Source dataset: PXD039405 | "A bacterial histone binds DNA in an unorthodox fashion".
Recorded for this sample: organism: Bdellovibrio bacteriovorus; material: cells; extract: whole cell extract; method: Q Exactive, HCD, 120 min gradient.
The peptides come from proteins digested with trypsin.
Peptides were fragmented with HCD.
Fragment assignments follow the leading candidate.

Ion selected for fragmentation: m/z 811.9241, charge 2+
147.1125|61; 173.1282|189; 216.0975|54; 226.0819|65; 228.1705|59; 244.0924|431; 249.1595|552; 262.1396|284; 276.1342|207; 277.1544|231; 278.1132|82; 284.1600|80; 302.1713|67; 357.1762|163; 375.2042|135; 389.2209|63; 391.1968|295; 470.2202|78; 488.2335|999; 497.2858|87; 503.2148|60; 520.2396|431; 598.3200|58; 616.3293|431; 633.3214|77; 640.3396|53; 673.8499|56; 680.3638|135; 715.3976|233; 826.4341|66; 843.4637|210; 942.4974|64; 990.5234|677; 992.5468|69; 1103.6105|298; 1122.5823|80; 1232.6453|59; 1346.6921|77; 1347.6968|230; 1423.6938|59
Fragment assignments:
y1: 147.1125
y2: 262.1396
y4: 488.2335
y5: 616.3293
y6: 715.3976
y8: 990.5234
y9: 1103.6105
y11: 1346.6921
y11(2+): 673.8499
b2: 277.1544
b3: 391.1968
b4: 520.2396
b5: 633.3214
y4-18: 470.2202
y5-18: 598.3200
y7-17: 826.4341
b4-17: 503.2148
a2: 249.1595
NE-28 internal: 216.0975
NE-18 internal: 226.0819
VK internal: 228.1705
NE internal: 244.0924
FQ internal: 276.1342
YN internal: 278.1132
NEI internal: 357.1762
FQV internal: 375.2042
Best match: LYNEIFQVKPEDK (confidence 99%)
Monoisotopic mass: 1621.8352 Da; Precursor error: -0.9 ppm; Share of listed intensity explained: 81%; Measured neutral mass: 1621.834 Da